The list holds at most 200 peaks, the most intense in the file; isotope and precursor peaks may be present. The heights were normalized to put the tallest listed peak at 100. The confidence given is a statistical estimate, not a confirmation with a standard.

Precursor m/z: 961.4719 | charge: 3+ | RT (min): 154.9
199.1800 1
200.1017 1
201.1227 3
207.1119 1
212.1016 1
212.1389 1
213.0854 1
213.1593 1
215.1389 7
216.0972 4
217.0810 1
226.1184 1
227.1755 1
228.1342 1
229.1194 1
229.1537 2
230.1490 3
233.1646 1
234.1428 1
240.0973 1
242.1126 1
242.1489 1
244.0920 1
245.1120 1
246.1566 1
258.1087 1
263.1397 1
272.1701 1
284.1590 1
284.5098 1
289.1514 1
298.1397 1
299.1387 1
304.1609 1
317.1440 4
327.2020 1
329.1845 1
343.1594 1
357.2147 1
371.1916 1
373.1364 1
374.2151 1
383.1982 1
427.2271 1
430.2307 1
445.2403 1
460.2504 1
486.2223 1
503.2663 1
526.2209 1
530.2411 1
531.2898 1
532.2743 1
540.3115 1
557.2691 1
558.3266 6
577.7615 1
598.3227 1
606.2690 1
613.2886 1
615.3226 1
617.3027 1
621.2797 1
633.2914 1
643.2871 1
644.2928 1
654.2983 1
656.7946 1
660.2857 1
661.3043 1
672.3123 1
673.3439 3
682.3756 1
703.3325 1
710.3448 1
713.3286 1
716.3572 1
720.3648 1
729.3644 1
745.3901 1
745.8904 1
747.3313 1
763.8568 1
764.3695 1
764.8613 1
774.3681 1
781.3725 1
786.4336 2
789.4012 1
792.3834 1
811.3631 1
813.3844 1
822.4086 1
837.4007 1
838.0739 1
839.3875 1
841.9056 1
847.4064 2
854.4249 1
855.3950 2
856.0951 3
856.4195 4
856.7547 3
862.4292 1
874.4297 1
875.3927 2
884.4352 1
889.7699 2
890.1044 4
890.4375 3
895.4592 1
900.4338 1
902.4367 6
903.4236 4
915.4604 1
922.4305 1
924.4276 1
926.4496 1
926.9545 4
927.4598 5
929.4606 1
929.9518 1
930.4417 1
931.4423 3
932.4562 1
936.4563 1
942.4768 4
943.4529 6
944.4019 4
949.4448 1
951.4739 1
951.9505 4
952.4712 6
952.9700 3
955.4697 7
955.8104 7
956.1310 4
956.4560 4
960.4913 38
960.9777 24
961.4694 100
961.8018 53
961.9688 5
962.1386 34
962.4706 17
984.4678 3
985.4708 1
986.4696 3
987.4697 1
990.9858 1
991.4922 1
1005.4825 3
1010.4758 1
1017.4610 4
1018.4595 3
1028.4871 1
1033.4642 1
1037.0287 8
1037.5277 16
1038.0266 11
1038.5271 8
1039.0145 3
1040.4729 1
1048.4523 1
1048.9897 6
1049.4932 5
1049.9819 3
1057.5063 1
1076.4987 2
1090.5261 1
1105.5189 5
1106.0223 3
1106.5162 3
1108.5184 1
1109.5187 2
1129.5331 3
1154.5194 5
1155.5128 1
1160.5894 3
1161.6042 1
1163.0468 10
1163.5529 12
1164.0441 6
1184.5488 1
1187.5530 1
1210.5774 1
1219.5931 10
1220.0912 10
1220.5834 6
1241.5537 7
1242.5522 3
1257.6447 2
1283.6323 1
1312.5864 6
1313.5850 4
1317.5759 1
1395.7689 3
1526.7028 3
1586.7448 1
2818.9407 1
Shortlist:
#1 TNTKIDIEDGGIVTIASHDGAAAEEAQR | 0.90
Modifications: none; Chemical formula: C119H196N36O47; Theoretical neutral mass: 2881.4054 Da; Bond coverage: 19 of 27; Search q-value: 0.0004; Neutral mass: 2881.394 Da; Order taken from the database: T1-N2, G10-I12, G20-A21, A23-E25, A26-R28
Labelled peaks:
- 200.10: internal AQ
- 201.12: internal VT
- 212.14: internal TK-18
- 213.16: internal IV
- 215.14: internal TI
- 216.10: b2
- 228.13: internal GGI
- 229.12: internal ID
- 230.15: internal TK
- 244.09: internal DGA
- 289.15: a3
- 299.14: b3-18
- 317.14: b3
- 327.20: internal GGIV
- 343.16: y6-18^2+
- 357.21: internal KID
- 374.22: y3
- 427.23: b4-18
- 445.24: b4
- 486.22: y4-17
- 540.31: b5-18
- 558.33: b5
- 577.76: y11^2+
- 621.28: y12^2+
- 656.79: y13^2+
- 673.34: b6
- 703.33: y6
- 713.33: y14^2+
- 720.36: b14-18^2+
- 729.36: b14^2+
- 763.86: y15^2+
- 774.37: y7
- 786.43: b7
- 813.38: y16^2+
- 856.10: y25^3+
- 884.44: y9-18
- 889.77: y26^3+
- 890.10: y26^3+ iso1
- 890.44: y26^3+ iso2
- 902.44: y9
- 915.46: b8
- 926.95: y19^2+
- 927.46: y19^2+ iso1
- 955.47: prec-18^3+
- 955.81: prec-18^3+ iso1
- 961.47: prec^3+
- 961.80: prec^3+ iso1
- 962.14: prec^3+ iso2
- 962.47: prec^3+ iso3
- 984.47: y20^2+
- 990.99: b19^2+
- 991.49: b19^2+ iso1
- 1017.46: y10
- 1018.46: y10 iso1
- 1040.47: y21-17^2+
- 1048.99: y21^2+
- 1049.49: y21^2+ iso1
- 1090.53: b22^2+
- 1105.52: y22^2+
- 1106.02: y22^2+ iso1
- 1106.52: y22^2+ iso2
- 1154.52: y11
- 1155.51: y11 iso1
- 1163.05: y23^2+
- 1163.55: y23^2+ iso1
- 1210.58: y24-18^2+
- 1219.59: y24^2+
- 1220.09: y24^2+ iso1
- 1220.58: y24^2+ iso2
- 1241.55: y12
- 1242.55: y12 iso1
- 1257.64: b12
- 1283.63: y25^2+
- 1312.59: y13
- 1313.59: y13 iso1
- 1526.70: y15

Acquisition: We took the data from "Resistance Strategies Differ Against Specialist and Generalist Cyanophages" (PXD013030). Digestion enzyme: trypsin. Tandem mass spectra were obtained on Q Exactive by means of HCD fragmentation.